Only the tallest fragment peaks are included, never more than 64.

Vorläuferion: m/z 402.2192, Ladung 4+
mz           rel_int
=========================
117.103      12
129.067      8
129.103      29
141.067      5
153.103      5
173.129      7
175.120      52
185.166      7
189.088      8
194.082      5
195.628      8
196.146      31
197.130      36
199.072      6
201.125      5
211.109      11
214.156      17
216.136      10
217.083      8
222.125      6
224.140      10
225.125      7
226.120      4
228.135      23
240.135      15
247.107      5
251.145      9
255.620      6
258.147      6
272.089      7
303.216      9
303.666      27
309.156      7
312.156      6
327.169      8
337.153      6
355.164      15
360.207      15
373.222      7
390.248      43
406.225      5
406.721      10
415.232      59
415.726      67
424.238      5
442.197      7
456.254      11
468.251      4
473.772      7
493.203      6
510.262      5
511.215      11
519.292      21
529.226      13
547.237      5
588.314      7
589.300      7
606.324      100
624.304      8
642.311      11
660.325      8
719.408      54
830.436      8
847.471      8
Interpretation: EKDSSLVQLSESKR [0.99]
Modified residues: none | Formula: C66H116N20O26 | Calculated mass: 1604.8370 Da | Share of listed intensity explained: 69% | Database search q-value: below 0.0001 | Protein's organism: Homo sapiens | Neutral mass: 1604.848 Da | Order not shown by the fragments: E1-K2, D3-S5
Peak assignments:
mz,ion
173.129,int. SL-CO
175.120,y1
189.088,int. SE-CO
195.628,y3++
199.072,int. SE-H2O
201.125,int. SL
216.136,int. SK
217.083,int. SE
228.135,int. VQ
240.135,b2-H2O
251.145,y4-H2O++
258.147,b2
303.216,y2
303.666,y5++
355.164,b3-H2O
360.207,y6++
373.222,y3-NH3
390.248,y3
415.232,y7-H2O++
415.726,y7-NH3++
424.238,y7++
442.197,b4-H2O
473.772,y8++
519.292,y4
529.226,b5-H2O
547.237,b5
588.314,y5-H2O
589.300,y5-NH3
606.324,y5
642.311,b6-H2O
660.325,b6
719.408,y6
830.436,y7-NH3
847.471,y7

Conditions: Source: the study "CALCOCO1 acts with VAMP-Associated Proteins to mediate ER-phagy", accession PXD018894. Source organism: Homo sapiens. Sample details: strain: Flp-In T-REx HEK293; material: cell lysate; genotype: stable expression of EGFP-CALCOCO1; treatment: bait: EGFP-CALCOCO1; extract: GFP immunoprecipitate. Protease for the digest: trypsin. Mass spectrometer: Q Exactive. Fragmentation method: HCD.